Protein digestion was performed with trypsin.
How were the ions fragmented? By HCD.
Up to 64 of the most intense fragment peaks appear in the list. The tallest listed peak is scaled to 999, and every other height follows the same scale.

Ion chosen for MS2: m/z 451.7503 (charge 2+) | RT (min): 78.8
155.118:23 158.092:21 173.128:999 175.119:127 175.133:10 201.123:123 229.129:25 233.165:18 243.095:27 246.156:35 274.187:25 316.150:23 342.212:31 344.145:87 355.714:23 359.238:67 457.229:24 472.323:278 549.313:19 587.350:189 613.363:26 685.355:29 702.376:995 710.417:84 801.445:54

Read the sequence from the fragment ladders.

The precursor, m/z 451.7503 with charge state 2+, has neutral mass 901.486 Da.

Reading from the C-terminal end, the y series starts at water plus a proton (19.018):
y1 175.119: +156.101 = R
y2 246.156: +71.037 = A
y3 359.238: +113.082 = L/I
y4 472.323: +113.085 = L/I
y5 587.350: +115.027 = D
y6 702.376: +115.026 = D
y7 801.445: +99.069 = V
Step from the last y ion to MH+: 101.05 = T

b ions, from the N-terminus, starting at a proton (1.007):
b2 201.123: +200.116 = a gap that fits L/I + S, or T + V (order open)
b3 316.150: +115.027 = D

For the matched peptide, TVDDLLAR, the calculated mass is 901.487 Da. Telling L from I takes more than these masses.

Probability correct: 99%
Peak labels:
- 173.128: a2
- 702.376: y6
- 472.323: y4
- 587.350: y5
- 175.119: y1
- 201.123: b2
- 344.145: internal-DDL
- 359.238: y3
- 801.445: y7
- 246.156: y2
- 342.212: y3-NH3
- 685.355: y6-NH3
- 229.129: y2-NH3
- 457.229: internal-DDLL
- 316.150: b3
- 158.092: y1-NH3